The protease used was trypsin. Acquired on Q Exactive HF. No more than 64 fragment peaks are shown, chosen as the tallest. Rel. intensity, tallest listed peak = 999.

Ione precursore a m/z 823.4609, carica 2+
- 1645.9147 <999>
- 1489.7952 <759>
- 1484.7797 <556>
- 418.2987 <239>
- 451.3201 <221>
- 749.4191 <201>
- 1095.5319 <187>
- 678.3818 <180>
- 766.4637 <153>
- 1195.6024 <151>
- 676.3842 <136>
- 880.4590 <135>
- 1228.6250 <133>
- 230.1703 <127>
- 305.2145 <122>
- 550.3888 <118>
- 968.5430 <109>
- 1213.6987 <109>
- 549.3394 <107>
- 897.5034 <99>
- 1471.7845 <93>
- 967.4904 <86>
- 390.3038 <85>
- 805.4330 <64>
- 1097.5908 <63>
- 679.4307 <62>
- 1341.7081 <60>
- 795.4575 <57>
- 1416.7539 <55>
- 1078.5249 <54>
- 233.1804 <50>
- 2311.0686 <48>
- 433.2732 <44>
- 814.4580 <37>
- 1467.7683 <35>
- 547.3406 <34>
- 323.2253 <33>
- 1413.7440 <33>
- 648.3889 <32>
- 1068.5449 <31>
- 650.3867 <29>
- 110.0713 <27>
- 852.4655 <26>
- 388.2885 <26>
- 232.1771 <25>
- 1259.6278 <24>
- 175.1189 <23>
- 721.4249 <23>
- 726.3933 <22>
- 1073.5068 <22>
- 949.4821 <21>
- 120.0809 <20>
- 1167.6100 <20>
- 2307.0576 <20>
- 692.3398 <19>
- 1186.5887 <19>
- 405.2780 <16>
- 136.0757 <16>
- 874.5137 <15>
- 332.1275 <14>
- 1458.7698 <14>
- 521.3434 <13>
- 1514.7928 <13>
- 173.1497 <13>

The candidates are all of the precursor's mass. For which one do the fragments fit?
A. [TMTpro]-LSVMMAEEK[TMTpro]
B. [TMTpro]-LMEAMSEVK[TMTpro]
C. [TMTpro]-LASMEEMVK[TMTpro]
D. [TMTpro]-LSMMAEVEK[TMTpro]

[TMTpro]-LMEAMSEVK[TMTpro], listed as B. Ion matches (b and y): 4 for A, 15 for B, 5 for C and 6 for D.

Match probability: 99%
Ions assigned:
| m/z | ion |
|---|---|
| 305.2145 | tag ion |
| 332.1275 | int. MEA |
| 390.3038 | a(1) |
| 418.2987 | b(1) |
| 451.3201 | y(1) |
| 521.3434 | a(2) |
| 549.3394 | b(2) |
| 550.3888 | y(2) |
| 650.3867 | a(3) |
| 678.3818 | b(3) |
| 679.4307 | y(3) |
| 721.4249 | a(4) |
| 749.4191 | b(4) |
| 766.4637 | y(4) |
| 814.4580 | precursor-H2O^2+ |
| 852.4655 | a(5) |
| 880.4590 | b(5) |
| 897.5034 | y(5) |
| 949.4821 | b(6)-H2O |
| 967.4904 | b(6) |
| 968.5430 | y(6) |
| 1078.5249 | b(7)-H2O |
| 1097.5908 | y(7) |
| 1167.6100 | a(8) |
| 1195.6024 | b(8) |
| 1228.6250 | y(8) |
| 1645.9147 | precursor |